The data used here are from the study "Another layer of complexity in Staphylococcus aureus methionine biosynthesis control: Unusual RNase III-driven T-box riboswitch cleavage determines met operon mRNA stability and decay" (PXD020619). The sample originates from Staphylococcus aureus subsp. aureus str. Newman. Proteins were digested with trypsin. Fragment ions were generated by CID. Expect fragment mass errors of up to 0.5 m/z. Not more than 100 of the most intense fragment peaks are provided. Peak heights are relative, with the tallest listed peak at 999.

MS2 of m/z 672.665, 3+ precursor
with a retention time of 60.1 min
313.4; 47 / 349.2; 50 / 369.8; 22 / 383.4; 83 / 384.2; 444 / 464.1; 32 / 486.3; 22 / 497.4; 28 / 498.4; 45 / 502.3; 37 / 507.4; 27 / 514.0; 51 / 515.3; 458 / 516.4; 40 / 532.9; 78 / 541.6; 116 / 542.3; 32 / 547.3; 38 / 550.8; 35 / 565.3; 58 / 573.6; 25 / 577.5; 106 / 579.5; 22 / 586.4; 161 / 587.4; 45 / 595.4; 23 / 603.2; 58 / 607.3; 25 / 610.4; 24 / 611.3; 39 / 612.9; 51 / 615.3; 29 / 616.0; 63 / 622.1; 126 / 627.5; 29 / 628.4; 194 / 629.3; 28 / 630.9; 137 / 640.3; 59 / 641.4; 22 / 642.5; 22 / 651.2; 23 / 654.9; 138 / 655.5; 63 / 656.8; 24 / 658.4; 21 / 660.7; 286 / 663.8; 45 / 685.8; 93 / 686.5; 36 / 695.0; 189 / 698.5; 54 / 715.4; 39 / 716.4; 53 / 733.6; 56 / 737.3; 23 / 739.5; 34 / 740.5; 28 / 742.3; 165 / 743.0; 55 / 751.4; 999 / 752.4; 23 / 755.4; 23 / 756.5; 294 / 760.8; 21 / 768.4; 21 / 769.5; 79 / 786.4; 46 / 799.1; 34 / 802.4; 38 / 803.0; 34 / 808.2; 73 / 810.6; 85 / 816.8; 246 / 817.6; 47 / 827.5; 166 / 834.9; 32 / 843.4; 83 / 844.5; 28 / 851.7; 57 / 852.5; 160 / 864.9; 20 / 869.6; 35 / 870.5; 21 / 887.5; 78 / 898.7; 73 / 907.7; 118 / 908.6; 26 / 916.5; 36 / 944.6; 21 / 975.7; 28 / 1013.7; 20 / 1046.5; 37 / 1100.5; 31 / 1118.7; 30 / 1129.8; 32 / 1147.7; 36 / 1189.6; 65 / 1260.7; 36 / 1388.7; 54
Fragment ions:
384.2 → y3 +AQR[Label:13C(6)15N(4)]
515.3 → y4 +M
628.4 → y5 +I
756.5 → y6 +Q
827.5 → y7 +A
486.3 → b5
658.4 → b7 +TA
786.4 → b9 +GA
887.5 → b10 +T
1189.6 → b14
1260.7 → b15 +A
630.9 → b15++
1388.7 → b16 +Q
695.0 → b16++
751.4 → b17++ +I
816.8 → b18++ +M
852.5 → b19++ +A
610.4 → y5-H2O
611.3 → y5-NH3
739.5 → y6-NH3
768.4 → b9-H2O
1100.5 → b13-H2O
586.4 → b14-H2O++
622.1 → b15-H2O++
685.8 → b16-H2O++
742.3 → b17-H2O++
843.4 → b19-H2O++
907.7 → b20-H2O++
629.3 → y5 13C
Assignment: LSNGNTAGATGSSAAQIMAQR[Label:13C(6)15N(4)] (0.99)
Mods: a heavy SILAC label on R21; Elemental formula: C73[13C]6H136N24[15N]4O31S; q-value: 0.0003; Protein: Probable transglycosylase IsaA (isaA, A6QK59); Protein positions: 148-168; Organism: Staphylococcus aureus